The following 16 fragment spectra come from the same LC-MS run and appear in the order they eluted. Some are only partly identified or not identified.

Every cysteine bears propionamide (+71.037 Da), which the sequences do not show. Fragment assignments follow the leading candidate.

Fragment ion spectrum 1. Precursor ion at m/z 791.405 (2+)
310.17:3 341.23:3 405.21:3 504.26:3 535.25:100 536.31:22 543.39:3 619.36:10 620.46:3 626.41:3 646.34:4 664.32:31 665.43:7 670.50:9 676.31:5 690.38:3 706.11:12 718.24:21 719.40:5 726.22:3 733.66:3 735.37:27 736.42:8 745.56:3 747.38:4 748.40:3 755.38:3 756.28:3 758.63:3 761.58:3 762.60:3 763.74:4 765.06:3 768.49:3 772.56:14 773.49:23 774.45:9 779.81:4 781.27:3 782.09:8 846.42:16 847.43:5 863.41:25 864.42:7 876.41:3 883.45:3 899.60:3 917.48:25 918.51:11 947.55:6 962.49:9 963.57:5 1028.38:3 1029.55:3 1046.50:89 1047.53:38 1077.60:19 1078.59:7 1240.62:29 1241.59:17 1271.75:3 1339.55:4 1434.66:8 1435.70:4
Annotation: y2 310.17 | b4 341.23 | b5 504.26 | y4 535.25 | y4 iso1 536.31 | b6 619.36 | b6 iso1 620.46 | y5-18 646.34 | y5 664.32 | y5 iso1 665.43 | y11^2 670.50 | a7 690.38 | y12^2 706.11 | b7 or y6-17 718.24 | y6 735.37 | y6 iso1 736.42 | y13^2 755.38 | b8 846.42 | b8 iso1 847.43 | y7 863.41 | y7 iso1 864.42 | b9-18 899.60 | b9 917.48 | b9 iso1 918.51 | y8 962.49 | y8 iso1 963.57 | b10-17 1029.55 | b10 1046.50 | b10 iso1 1047.53 | y9 1077.60 | y9 iso1 1078.59 | y10 1240.62 | y10 iso1 1241.59 | b12 1271.75 | b13 1434.66 | b13 iso1 1435.70
Peptide candidates:
1. AVAVYDVQAEPQYK at M+1 [near certain]

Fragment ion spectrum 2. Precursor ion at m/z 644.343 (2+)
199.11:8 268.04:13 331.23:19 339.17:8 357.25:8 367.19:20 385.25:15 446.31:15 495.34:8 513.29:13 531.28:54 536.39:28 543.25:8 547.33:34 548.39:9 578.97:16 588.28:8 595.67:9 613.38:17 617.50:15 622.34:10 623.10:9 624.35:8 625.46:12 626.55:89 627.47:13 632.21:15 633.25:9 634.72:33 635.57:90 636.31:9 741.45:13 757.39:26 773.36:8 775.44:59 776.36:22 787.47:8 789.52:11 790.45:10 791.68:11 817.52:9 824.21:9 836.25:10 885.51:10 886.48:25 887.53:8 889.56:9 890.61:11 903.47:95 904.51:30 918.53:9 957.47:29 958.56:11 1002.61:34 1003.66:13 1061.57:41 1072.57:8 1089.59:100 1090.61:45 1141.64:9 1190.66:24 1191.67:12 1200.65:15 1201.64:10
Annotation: b2 199.11 | y3 331.23 | a4 357.25 | b4-18 367.19 | b4 385.25 | y4 446.31 | b5-18 495.34 | b5 513.29 | y5 547.33 | y5 iso1 548.39 | precursor-18^2 635.57 | b7 741.45 | y7-18 757.39 | y7 775.44 | y7 iso1 776.36 | y8-18 885.51 | y8-17 886.48 | y8-17 iso1 887.53 | y8 903.47 | y8 iso1 904.51 | b9 957.47 | b9 iso1 958.56 | y9 1002.61 | y9 iso1 1003.66 | y10-17 1072.57 | y10 1089.59 | y10 iso1 1090.61 | b11 1141.64 | y11 1190.66 | y11 iso1 1191.67
Peptide candidates:
1. PTSVQEVTDLAK [near certain]

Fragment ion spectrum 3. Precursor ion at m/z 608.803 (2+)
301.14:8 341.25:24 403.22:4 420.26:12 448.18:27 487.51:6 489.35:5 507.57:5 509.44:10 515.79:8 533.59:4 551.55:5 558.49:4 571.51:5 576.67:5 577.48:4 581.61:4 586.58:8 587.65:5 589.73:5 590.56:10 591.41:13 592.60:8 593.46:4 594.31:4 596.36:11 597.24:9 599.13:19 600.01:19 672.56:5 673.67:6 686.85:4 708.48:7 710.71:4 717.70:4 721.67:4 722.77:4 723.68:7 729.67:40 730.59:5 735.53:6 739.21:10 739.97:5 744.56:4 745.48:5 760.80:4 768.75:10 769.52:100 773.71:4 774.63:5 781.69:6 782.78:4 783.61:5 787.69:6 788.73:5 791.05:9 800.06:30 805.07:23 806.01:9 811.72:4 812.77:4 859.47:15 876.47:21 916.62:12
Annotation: b3 301.14 | y3 341.25 | a4 420.26 | b4 448.18 | y5 509.44 | precursor-18^2 600.01 | b6 708.48 | y7 769.52 | b8-17 859.47 | b8 876.47 | y8 916.62
Peptide candidates:
1. N(+0.98)ANFPYPAPPK [very likely]
2. NAN(+0.98)FPYPAPPK [long shot]

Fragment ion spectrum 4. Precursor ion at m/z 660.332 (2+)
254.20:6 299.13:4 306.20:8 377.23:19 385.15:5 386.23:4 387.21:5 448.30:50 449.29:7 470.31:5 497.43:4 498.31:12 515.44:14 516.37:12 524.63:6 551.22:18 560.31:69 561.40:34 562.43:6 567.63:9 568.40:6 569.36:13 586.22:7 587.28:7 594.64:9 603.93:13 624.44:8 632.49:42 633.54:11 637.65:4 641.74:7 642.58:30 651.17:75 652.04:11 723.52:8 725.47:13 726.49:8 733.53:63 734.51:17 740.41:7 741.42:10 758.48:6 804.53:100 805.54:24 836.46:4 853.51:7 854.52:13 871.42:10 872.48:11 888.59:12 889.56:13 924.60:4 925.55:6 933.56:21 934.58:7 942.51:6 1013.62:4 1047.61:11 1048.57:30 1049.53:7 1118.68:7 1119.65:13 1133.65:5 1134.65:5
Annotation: b3-18 254.20 | y2 306.20 | y3 377.23 | b4 387.21 | y4 448.30 | y4 iso1 449.29 | b5-18 498.31 | y11^2 560.31 | y5 561.40 | y5 iso1 562.43 | b6-18 569.36 | y12^2 603.93 | y6 632.49 | y6 iso1 633.54 | precursor-18^2 651.17 | y7 733.53 | y7 iso1 734.51 | b8-18 741.42 | y8 804.53 | y8 iso1 805.54 | b9-18 854.52 | b9 872.48 | b10-18 925.55 | y9 933.56 | y9 iso1 934.58 | y10 1048.57 | y10 iso1 1049.53 | y11 1119.65
Peptide candidates:
1. LSAN(+0.98)EATAIAAMR [likely]
2. LSANEATAIAAMR at M+1 [long shot]

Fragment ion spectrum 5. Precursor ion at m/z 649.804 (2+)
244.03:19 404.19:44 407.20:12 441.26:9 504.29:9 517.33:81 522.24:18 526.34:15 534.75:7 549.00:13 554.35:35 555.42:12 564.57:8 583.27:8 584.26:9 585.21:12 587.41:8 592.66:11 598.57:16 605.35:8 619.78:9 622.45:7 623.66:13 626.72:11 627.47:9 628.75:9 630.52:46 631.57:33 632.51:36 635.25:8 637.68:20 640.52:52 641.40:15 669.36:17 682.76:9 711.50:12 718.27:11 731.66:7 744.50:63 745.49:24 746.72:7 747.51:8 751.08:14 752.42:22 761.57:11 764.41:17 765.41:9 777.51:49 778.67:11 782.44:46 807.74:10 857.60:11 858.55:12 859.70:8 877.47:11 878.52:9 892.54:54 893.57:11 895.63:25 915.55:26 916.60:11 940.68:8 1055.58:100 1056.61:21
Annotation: b2 244.03 | y3 404.19 | b3 407.20 | b4-18 504.29 | y4 517.33 | b4 522.24 | y5 630.52 | precursor-18^2 640.52 | b5 669.36 | b6-18 764.41 | y6 777.51 | y6 iso1 778.67 | b6 782.44 | b7-18 877.47 | y7 892.54 | y7 iso1 893.57 | b7 895.63 | y8 1055.58 | y8 iso1 1056.61
Peptide candidates:
1. N(+0.98)QYDFILNDR [likely]
2. NQ(+0.98)YDFILNDR [long shot]

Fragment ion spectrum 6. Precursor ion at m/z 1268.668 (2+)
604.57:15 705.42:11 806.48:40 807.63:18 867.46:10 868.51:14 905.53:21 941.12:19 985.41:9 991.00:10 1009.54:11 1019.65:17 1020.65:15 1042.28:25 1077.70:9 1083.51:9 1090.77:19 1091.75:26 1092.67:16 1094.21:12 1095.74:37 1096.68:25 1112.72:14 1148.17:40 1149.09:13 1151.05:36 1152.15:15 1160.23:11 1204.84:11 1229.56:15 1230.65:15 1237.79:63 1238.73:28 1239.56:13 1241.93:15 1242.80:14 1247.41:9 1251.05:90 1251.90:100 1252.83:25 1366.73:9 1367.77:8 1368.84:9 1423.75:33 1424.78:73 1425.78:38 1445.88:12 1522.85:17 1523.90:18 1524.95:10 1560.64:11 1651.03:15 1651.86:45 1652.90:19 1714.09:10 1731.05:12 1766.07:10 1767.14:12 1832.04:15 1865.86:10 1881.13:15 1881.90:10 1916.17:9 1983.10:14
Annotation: y7 705.42 | y8 806.48 | y8 iso1 807.63 | b8-18 867.46 | b8-17 868.51 | y9 905.53 | y18^2 941.12 | y20^2 1042.28 | y11 or y21^2 1091.75 | b10-17 1095.74 | b10-17 iso1 1096.68 | b10 1112.72 | y22^2 1148.17 | b22^2 1160.23 | y23^2 1204.84 | y12 1238.73 | y12 iso1 1239.56 | y13 1367.77 | y14 1424.78 | y14 iso1 1425.78 | b13 1445.88 | y15 1523.90 | y15 iso1 1524.95 | y16 1651.86 | y16 iso1 1652.90 | b16 1731.05 | b17 1832.04 | y18 1881.13
Peptide candidates:
1. QILVTTNDKVGEFAN(+0.98)VTTALSDAK [very likely]

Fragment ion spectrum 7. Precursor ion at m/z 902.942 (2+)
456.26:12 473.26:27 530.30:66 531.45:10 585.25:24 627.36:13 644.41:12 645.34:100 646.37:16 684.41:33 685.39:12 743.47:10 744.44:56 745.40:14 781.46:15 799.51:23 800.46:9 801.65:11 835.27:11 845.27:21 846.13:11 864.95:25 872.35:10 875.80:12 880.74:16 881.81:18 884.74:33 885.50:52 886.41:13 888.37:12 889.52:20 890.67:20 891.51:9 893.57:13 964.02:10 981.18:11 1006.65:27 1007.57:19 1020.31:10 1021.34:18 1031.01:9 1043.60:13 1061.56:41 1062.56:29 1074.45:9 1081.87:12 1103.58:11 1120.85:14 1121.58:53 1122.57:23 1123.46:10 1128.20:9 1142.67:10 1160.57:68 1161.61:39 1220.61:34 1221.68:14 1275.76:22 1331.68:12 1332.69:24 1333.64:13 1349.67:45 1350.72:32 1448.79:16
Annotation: b5 456.26 | y5 473.26 | y6 530.30 | y6 iso1 531.45 | b6 585.25 | y7-18 627.36 | y7 645.34 | y7 iso1 646.37 | b7 684.41 | b7 iso1 685.39 | y8 744.44 | y8 iso1 745.40 | b8-18 781.46 | b8 799.51 | b8 iso1 800.46 | y10 1006.65 | y10 iso1 1007.57 | b10-18 1043.60 | b10 1061.56 | b10 iso1 1062.56 | y11-18 1103.58 | y11 1121.58 | y11 iso1 1122.57 | b11-18 1142.67 | b11 1160.57 | b11 iso1 1161.61 | y12 1220.61 | y12 iso1 1221.68 | b12 1275.76 | y13-18 1331.68 | b13 1332.69 | b13 iso1 1333.64 | y13 1349.67 | y13 iso1 1350.72 | y14 1448.79
Peptide candidates:
1. DAGLVEVDVYVN(+0.98)GPGSGR [near certain]

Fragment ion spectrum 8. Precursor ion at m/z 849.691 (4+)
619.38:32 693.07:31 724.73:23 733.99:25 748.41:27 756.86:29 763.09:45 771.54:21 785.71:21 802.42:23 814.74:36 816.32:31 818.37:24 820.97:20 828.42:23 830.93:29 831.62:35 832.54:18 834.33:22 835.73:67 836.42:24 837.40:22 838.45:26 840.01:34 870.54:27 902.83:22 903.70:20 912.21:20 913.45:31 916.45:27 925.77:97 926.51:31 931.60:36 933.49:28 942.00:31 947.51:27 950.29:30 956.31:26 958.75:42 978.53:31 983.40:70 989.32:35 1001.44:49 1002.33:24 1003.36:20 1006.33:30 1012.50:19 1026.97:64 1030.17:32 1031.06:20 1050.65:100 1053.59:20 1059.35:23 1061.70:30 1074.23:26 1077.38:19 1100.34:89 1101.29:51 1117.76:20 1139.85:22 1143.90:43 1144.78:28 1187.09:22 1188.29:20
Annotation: y8 802.42 | y17^2 912.21 | y9 931.60 | b19^2 942.00 | y18^2 947.51 | b20^2 1006.33 | y10-18 or y19^2 1012.50 | y11 1117.76 | b23^2 1139.85
Peptide candidates:
1. IVATGSGSPVAYGVLEAM(+15.99)YKPGISVEDGTVLAAR at M+1 [very likely]

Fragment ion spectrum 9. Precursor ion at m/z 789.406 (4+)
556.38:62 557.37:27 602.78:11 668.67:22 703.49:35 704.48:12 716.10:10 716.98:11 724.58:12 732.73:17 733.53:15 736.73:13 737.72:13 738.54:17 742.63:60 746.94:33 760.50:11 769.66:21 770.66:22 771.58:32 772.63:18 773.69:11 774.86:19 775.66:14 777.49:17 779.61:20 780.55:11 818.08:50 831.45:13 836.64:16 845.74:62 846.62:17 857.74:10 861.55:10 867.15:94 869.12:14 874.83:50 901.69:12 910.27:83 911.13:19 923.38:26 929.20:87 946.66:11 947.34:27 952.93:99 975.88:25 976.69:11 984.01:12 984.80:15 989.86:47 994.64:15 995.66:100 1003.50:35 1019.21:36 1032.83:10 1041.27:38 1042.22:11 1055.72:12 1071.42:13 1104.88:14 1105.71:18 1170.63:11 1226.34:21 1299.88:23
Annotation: y5 556.38 | y5 iso1 557.37 | b12^2 668.67 | y6 703.49 | y6 iso1 704.48 | b21^3 818.08 | y7 831.45 | y14^2 845.74 | b22^3 867.15 | y22^3 874.83 | y15^2 910.27 | y23^3 929.20 | y24^3 952.93 | b17^2 984.80 | y25^3 995.66 | b26^3 1003.50 | y26^3 1019.21 | y17^2 1032.83 | b18^2 1041.27 | y9-18 1055.72 | b21^2 1226.34 | y11 or b22^2 1299.88
Peptide candidates:
1. VAQAYDSIKNNMEFDKIIQNQFPAQIK at M+1 [likely]
2. VAQAYDSIKNNMEFDKIIQN(+0.98)QFPAQIK [long shot]

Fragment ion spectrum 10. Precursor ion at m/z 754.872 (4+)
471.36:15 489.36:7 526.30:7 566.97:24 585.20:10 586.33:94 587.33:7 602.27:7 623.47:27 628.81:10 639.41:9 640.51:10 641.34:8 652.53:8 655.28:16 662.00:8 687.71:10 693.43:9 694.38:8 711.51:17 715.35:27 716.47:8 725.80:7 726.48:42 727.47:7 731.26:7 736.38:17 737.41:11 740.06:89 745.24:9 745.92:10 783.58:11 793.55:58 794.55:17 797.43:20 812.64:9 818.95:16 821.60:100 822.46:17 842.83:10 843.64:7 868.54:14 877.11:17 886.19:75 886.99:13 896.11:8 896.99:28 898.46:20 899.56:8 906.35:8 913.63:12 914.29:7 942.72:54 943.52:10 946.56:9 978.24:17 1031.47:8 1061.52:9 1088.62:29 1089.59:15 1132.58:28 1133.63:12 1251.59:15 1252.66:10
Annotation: y6-18 693.43 | y6 711.51 | y13^2 740.06 | y19^3 745.24 | b8 783.58 | y14^2 821.60 | y15^2 886.19 | b9 898.46 | b9 iso1 899.56 | y16^2 942.72 | y17^2 978.24 | b10 1061.52 | b11 1132.58 | b11 iso1 1133.63
Peptide candidates:
1. LPAETISADYALEYGTDSLYMHKDALK at M+1 [very likely]

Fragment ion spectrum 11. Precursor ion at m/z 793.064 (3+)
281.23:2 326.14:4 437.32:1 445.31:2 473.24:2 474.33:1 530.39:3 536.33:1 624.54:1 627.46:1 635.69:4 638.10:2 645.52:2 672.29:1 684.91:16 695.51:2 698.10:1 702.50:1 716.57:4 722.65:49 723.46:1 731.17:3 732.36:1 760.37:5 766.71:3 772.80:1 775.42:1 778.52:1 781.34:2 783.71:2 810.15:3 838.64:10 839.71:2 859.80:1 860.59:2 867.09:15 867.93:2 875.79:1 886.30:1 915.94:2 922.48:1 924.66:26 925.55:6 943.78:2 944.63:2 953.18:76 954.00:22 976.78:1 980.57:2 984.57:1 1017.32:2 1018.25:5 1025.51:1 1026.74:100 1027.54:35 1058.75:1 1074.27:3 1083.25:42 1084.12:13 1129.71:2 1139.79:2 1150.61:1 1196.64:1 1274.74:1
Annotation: b3 326.14 | b4 473.24 | y19^3 635.69 | y11^2 638.10 | y20^3 684.91 | y21^3 722.65 | y13^2 731.17 | y22^3 760.37 | y14^2 766.71 | y15^2 810.15 | y16^2 838.64 | y17^2 867.09 | y18^2 924.66 | y19^2 953.18 | y20^2 1026.74 | y21^2 1083.25
Peptide candidates:
1. VLIFGN(+0.98)GGSAADSQHFATELVSR [near certain]

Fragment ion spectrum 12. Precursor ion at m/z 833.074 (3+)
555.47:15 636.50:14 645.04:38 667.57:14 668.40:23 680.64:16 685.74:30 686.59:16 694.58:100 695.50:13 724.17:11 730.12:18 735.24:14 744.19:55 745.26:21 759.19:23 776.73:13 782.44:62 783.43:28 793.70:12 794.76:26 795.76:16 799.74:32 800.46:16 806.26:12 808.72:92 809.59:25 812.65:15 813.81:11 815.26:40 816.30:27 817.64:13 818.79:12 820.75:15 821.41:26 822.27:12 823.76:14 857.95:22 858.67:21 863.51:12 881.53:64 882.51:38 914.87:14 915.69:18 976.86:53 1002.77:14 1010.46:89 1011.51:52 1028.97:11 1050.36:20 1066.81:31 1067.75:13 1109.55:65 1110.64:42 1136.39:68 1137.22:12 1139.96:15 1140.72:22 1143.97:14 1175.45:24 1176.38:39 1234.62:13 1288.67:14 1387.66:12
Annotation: y9^2 555.47 | b11^2 645.04 | y5 668.40 | b12^2 694.58 | b13^2 744.19 | y6 782.44 | y6 iso1 783.43 | y20^3 or b14-18^2 799.74 | b14^2 808.72 | b15^2 857.95 | y7-18 863.51 | y7 881.53 | y7 iso1 882.51 | y8 1010.46 | y8 iso1 1011.51 | b18^2 1066.81 | y9 1109.55 | y9 iso1 1110.64 | b11 1288.67 | b12 1387.66
Peptide candidates:
1. VPESLKDFNEEVVEVNCEFAK at M+1 [very likely]

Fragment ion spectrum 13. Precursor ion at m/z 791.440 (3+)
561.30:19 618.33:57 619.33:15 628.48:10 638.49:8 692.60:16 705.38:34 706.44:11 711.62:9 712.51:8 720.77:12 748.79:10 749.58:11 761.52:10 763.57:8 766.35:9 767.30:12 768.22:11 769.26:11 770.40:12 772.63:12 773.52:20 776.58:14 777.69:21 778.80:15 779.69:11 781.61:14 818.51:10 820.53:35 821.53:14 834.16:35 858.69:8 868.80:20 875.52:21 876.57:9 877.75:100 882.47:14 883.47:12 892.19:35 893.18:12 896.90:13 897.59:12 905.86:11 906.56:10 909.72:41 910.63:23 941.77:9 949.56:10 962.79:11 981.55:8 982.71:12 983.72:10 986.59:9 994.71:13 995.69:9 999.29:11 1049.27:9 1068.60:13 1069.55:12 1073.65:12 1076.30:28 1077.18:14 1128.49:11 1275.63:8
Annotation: y5 561.30 | y6 618.33 | y6 iso1 619.33 | y13^2 628.48 | y14^2 or b13^2 692.60 | y7 705.38 | y7 iso1 706.44 | b15^2 777.69 | y8 818.51 | b16^2 834.16 | y9 875.52 | y9 iso1 876.57 | b17^2 877.75
Peptide candidates:
1. IIDLSLEFGKPVALGISGPGMTR at M+1 [very likely]

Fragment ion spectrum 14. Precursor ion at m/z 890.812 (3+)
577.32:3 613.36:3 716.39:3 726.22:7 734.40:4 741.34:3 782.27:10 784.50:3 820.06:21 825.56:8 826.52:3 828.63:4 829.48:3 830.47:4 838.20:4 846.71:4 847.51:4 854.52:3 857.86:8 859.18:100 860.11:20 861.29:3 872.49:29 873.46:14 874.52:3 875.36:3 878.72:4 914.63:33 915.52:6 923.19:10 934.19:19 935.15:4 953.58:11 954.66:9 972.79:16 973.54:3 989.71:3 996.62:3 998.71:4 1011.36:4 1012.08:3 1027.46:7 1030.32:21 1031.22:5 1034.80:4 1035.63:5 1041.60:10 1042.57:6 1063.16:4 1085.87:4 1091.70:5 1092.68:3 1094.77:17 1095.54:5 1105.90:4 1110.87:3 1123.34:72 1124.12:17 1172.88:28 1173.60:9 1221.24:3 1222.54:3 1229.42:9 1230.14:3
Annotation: b7 726.22 | y21^3 782.27 | y22^3 820.06 | b8 825.56 | b8 iso1 826.52 | y15^2 859.18 | y16^2 923.19 | b9 953.58 | y17^2 972.79 | y18^2 1030.32 | y19^2 1094.77 | y20^2 1123.34 | y21^2 1172.88 | y22^2 1229.42
Peptide candidates:
1. LVIVGEDVQPPEIVAHIPALCEEK at M+1 [near certain]

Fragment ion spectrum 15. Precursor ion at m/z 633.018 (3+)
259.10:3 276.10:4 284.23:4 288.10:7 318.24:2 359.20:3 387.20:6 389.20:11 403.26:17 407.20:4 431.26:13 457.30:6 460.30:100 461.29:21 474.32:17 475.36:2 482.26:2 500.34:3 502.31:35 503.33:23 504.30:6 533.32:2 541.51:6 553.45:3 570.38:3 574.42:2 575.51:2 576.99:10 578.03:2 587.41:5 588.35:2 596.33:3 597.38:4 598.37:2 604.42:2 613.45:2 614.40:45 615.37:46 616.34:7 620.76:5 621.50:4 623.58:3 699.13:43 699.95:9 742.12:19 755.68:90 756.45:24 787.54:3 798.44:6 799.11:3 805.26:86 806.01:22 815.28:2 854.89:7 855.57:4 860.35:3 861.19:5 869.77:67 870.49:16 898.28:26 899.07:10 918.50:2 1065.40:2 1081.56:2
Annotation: b3 288.10 | b4 387.20 | y4-18 457.30 | b5-18 482.26 | b5 500.34 | y9^2 541.51 | y5 574.42 | y10^2 576.99 | y12^2 699.13 | y13^2 755.68 | y7 787.54 | y14^2 805.26 | y15^2 869.77 | y16^2 898.28 | y8 918.50 | y9 1081.56
Peptide candidates:
1. TGEVLMLAYMNVVSIKK at M+1 [near certain]

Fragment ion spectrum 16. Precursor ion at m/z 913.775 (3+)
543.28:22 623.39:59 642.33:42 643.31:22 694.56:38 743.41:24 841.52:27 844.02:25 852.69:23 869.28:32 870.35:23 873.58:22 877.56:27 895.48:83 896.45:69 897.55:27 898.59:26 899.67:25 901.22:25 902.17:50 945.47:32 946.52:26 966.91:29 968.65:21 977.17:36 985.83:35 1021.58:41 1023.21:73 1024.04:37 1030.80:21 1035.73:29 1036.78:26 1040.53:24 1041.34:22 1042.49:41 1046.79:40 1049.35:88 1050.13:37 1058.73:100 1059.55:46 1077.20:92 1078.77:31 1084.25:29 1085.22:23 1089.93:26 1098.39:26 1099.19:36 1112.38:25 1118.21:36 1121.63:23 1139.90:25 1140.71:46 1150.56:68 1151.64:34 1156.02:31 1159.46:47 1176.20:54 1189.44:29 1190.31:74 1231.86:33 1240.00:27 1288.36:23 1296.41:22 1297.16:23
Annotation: b4 543.28 | y5 623.39 | b5 642.33 | b5 iso1 643.31 | y6 694.56 | b16-18^2 844.02 | b8 873.58 | b18^2 966.91 | y18-18^2 968.65 | y9 1035.73 | y20^2 1049.35 | y21^2 1099.19 | b21^2 1140.71 | y10 1150.56 | y10 iso1 1151.64 | b11 1189.44 | b22^2 1190.31 | b24-18^2 1288.36 | b24^2 1297.16
Peptide candidates:
1. NWNQVGSSNSN(+0.98)ATDIDLDLAYVTLK [toss-up]
2. NWNQVGSSN(+0.98)SNATDIDLDLAYVTLK [long shot]
3. N(+0.98)WNQVGSSNSNATDIDLDLAYVTLK [long shot]
4. NWN(+0.98)QVGSSNSNATDIDLDLAYVTLK [long shot]

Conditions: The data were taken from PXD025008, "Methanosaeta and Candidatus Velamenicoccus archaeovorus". Sample conditions: run type: fraction series; organism: Methanosaeta and Candidatus Velamenicoccus archaeovorus (enrichment culture); material: cells; medium: methanogenic medium with limonene as carbon source; fraction: gel slice 10. The protease used was trypsin. The spectra come from LTQ Orbitrap Velos, and fragmentation was by CID. The fragment scans are low resolution (about ±0.5 m/z).